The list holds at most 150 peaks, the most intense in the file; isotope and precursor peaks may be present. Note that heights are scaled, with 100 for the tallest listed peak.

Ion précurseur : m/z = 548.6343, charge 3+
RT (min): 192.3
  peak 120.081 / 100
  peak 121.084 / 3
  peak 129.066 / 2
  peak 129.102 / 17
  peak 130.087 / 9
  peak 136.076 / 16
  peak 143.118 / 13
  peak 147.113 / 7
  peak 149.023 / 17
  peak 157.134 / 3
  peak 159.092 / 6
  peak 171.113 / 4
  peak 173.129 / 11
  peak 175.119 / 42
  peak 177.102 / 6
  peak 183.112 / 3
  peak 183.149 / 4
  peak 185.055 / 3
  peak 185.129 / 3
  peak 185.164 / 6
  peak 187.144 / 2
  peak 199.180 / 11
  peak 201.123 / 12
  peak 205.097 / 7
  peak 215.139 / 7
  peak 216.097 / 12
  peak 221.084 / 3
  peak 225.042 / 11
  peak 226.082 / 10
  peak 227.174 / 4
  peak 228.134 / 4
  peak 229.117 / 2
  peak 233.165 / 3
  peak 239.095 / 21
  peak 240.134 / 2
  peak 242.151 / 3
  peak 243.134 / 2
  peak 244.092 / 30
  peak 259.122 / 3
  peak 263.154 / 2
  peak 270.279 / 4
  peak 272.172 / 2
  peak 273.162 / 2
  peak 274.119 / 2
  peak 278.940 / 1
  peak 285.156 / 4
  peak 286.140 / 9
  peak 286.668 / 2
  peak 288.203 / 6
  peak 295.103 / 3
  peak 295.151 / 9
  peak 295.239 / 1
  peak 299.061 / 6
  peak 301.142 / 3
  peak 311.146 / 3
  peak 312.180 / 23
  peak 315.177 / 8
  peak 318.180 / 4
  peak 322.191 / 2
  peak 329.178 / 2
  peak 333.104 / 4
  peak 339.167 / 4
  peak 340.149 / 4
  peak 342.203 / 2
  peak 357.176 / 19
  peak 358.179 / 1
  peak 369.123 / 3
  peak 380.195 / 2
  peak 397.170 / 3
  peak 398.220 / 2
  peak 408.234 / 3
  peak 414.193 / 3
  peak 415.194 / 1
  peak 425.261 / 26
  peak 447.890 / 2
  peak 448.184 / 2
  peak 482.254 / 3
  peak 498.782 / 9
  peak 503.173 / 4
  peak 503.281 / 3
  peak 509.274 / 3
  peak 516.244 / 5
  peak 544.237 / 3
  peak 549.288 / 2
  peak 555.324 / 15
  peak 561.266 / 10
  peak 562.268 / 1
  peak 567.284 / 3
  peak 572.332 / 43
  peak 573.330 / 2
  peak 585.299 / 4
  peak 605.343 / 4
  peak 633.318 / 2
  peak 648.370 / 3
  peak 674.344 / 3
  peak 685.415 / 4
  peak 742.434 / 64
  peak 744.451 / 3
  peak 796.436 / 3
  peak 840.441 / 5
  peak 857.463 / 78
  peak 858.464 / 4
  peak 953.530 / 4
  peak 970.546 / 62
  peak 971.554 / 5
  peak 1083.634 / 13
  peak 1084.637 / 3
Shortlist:
1. FGINEIIDGLFIHR (prob. 99%)
Modifications: none
Theoretical neutral mass: 1642.8831 Da
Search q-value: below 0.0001
Protein: L-2-hydroxyglutarate dehydrogenase, mitochondrial (G4LWL6)
Organism: Schistosoma mansoni
Neutral mass: 1642.881 Da
Fragment matches: 120.081 -> imm. F, 121.084 -> imm. F iso1, 143.118 -> internal GI-CO, 171.113 -> internal GI, 175.119 -> y1, 177.102 -> a2, 199.180 -> internal II-CO, 201.123 -> internal ID-CO, 205.097 -> b2, 215.139 -> internal EI-CO, 216.097 -> internal NE-CO, 226.082 -> internal NE-H2O, 227.174 -> internal II, 228.134 -> internal IN, 229.117 -> internal ID, 243.134 -> internal EI, 244.092 -> internal NE, 285.156 -> internal GIN, 286.140 -> internal IDG, 286.668 -> y4 2+, 295.151 -> y2-NH3, 312.180 -> y2, 318.180 -> b3, 339.167 -> internal INE-H2O, 342.203 -> internal IID, 357.176 -> internal INE, 358.179 -> internal INE iso1, 398.220 -> internal FIH, 408.234 -> y3-NH3, 425.261 -> y3, 544.237 -> b5-NH3, 561.266 -> b5, 562.268 -> b5 iso1, 572.332 -> y4, 573.330 -> y4 iso1, 674.344 -> b6, 685.415 -> y5, 742.434 -> y6, 840.441 -> y7-NH3, 857.463 -> y7, 858.464 -> y7 iso1, 953.530 -> y8-NH3, 970.546 -> y8, 971.554 -> y8 iso1, 1083.634 -> y9, 1084.637 -> y9 iso1

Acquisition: Sample: Schistosoma mansoni. Recorded for this sample: material: male posterior third (back end); time: adult, 45 days after mouse infection; sex: male. Digestion enzyme: trypsin.